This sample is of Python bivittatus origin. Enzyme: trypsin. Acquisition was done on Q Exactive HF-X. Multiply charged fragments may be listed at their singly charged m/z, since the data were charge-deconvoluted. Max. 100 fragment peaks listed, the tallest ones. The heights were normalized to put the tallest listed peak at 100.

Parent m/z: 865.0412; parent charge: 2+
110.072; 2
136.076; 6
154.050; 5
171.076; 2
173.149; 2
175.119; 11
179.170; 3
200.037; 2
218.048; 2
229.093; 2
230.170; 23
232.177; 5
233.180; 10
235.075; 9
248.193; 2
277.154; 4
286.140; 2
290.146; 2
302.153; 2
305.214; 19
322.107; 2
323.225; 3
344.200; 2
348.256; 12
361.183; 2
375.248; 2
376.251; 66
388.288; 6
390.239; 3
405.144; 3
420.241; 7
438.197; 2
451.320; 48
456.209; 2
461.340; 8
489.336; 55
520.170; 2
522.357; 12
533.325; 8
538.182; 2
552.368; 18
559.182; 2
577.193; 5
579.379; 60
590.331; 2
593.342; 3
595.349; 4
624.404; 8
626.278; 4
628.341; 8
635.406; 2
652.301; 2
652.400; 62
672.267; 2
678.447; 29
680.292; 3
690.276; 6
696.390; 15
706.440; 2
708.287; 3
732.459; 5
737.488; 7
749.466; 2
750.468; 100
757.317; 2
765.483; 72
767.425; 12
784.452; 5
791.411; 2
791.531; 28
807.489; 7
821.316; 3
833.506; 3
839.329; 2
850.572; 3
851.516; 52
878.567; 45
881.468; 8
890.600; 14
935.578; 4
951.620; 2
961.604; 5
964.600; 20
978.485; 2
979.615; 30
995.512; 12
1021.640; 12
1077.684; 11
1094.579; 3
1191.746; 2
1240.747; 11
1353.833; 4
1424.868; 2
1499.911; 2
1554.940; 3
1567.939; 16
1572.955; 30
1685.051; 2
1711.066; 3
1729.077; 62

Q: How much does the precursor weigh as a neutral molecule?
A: The m/z less the proton mass (1.00728), all multiplied by 2, is 1728.068 Da.

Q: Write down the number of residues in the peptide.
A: Its length is 10 residues.

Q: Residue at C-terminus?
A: Lysine [K].

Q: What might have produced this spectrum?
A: [+304.2071]-AIYLITPTTK[+304.2071] (99%)

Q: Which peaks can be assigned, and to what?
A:
y1	451.320
y2	552.368
y4	750.468
y5	851.516
y6	964.600
y7	1077.684
y8	1240.747
y9	1353.833
b1	376.251
b2	489.336
b3	652.400
b4	765.483
b5	878.567
b6	979.615
y3-H2O	635.406
y4-H2O	732.459
y5-H2O	833.506
b6-H2O	961.604
a1	348.256
a2	461.340
a3	624.404
a4	737.488
a5	850.572
a6	951.620
precursor	1729.077
internal IY	277.154
internal IYL	390.239
Imm-Y	136.076
whole tag	305.214

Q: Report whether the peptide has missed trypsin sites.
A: No.

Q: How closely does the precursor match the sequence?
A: The m/z should be 865.0414 in theory, so the error is -0.2 ppm.